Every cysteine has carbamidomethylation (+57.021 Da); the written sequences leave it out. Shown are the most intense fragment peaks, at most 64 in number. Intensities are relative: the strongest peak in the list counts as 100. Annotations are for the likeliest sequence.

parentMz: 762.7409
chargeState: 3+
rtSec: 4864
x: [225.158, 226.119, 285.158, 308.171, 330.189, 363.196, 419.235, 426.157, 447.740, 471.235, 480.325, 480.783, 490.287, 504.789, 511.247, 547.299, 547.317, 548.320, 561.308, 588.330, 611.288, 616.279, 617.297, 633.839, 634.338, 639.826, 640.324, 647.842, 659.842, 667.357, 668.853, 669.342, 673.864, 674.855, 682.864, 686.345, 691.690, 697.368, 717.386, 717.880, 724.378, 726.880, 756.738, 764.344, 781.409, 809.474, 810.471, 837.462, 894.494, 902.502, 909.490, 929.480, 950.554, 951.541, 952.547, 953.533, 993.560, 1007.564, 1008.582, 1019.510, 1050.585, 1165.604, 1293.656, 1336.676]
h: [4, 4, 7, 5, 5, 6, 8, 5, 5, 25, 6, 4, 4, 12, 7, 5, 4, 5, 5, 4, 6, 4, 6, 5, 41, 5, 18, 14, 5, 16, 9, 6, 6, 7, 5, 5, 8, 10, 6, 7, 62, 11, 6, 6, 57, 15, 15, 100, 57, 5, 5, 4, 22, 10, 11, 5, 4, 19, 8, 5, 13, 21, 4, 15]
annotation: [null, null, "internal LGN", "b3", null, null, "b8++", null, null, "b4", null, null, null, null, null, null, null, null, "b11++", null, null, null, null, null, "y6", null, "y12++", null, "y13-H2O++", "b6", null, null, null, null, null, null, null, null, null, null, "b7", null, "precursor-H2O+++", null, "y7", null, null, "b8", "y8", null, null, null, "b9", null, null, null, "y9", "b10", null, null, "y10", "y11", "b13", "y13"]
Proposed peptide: IHGYPVGILGNN(+0.98)GVLFSESALK [0.99]
Formula: C105H164N26O31
Theoretical neutral mass: 2285.2056 Da
Mass error: -2.1 ppm
Intensity explained: 64%
Backbone bonds with an ion: 13 of 21
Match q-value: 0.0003
Observed mass: 2285.201 Da
Order not shown by the fragments: I1-G3, P5-V6, S17-K22

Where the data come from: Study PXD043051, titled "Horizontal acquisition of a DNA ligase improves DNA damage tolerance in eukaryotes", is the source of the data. Sample organism: Adineta vaga. Recorded for this sample: material: whole animal soluble protein extract. Digestion enzyme: trypsin. The measurements were made on timsTOF Pro.